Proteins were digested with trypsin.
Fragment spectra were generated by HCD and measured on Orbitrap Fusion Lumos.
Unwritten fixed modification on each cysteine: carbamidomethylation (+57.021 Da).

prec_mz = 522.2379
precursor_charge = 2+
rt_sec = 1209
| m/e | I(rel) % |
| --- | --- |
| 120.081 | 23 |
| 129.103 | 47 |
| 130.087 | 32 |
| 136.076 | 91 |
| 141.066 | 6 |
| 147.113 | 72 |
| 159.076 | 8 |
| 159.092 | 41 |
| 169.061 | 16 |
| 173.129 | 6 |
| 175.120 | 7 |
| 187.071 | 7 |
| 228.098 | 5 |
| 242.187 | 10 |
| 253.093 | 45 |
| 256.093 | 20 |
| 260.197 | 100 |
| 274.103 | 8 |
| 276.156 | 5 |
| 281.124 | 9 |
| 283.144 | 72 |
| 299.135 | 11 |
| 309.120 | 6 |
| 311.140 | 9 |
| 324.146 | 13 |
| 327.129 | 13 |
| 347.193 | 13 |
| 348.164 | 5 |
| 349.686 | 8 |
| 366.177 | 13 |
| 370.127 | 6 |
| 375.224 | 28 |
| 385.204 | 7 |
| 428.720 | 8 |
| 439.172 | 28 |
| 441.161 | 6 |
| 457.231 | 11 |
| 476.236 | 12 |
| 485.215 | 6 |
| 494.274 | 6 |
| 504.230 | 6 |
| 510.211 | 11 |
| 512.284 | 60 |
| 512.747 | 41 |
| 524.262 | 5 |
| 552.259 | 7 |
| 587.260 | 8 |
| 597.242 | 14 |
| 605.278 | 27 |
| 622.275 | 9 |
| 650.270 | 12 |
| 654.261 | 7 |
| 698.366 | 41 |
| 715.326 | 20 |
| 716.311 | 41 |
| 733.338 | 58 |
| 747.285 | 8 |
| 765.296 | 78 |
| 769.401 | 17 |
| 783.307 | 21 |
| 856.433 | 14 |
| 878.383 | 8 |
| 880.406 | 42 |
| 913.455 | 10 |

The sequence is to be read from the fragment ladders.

The uncharged mass of the precursor at m/z 522.2379 (2+) is 1042.461 Da.

y ladder, read from the C-terminal end, beginning with water plus a proton (19.018):
y1 147.113: +128.095 = K
y2 276.156: +129.043 = E
y3 347.193: +71.037 = A
y4 476.236: +129.043 = E
y5 605.278: +129.042 = E
y6 733.338: +128.060 = Q
y7 880.406: +147.068 = F
From the last y ion up to MH+: 163.06 = Y

Record: peptide YFQEEAEK, matched; mass 1042.461 Da, calculated.

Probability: 99%
Marked peaks:
- imm. Y, 136.08
- y1, 147.11
- a2, 283.14
- y6, 733.34
- y1-H2O, 129.10
- y7, 880.41
- y6-NH3, 716.31
- y1-NH3, 130.09
- y5, 605.28
- imm. F, 120.08
- y6-H2O, 715.33
- y3, 347.19
- y4, 476.24
- b2, 311.14
- y2, 276.16
Probable second peptide in the scan: EGSAWHDIK (2+, m/z 521.75): b2 187.07, y2 260.20, b3 274.10, y3 375.22, y4 512.28, y5 698.37, y6 769.40, b7 783.31, y7 856.43, y8 913.46